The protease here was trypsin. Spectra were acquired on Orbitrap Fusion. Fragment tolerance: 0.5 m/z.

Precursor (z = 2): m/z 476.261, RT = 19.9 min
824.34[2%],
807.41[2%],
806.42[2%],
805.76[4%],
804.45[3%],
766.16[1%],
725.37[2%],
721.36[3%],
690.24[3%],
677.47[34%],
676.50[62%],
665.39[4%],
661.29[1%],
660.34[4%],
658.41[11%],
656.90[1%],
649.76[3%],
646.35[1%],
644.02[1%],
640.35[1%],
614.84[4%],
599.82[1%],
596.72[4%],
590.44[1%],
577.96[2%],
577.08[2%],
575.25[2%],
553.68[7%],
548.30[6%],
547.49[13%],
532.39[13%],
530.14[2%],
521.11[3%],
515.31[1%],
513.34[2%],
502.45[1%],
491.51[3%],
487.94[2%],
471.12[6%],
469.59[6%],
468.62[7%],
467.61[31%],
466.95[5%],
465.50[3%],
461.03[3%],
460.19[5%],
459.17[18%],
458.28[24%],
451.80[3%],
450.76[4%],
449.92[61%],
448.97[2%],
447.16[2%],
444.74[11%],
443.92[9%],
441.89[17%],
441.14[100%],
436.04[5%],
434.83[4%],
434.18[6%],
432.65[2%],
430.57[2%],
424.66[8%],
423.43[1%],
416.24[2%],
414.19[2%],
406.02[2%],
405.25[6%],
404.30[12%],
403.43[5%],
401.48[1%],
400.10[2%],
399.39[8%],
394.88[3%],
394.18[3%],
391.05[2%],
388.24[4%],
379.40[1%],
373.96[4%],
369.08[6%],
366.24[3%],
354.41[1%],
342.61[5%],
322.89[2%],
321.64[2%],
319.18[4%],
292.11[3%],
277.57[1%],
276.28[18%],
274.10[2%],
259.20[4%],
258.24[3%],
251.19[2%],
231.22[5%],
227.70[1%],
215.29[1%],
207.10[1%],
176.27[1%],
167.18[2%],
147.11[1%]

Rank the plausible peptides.
FKELGTEK
P(correct): 98%

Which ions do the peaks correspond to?
y6 at 676.50 | y6 isotope at 677.47 | prec-H2O++ at 467.61 | y2 or b2 at 276.28 | y5 at 547.49 | y6-H2O or b6-H2O at 658.41 | b3-NH3 at 388.24

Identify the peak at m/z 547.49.
The ion observed at m/z 547.49 is y5. It represents the last 5 residues (LGTEK), charge 1+.

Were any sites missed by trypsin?
1; cleavage was missed after K2.

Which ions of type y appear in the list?
y5 and y6.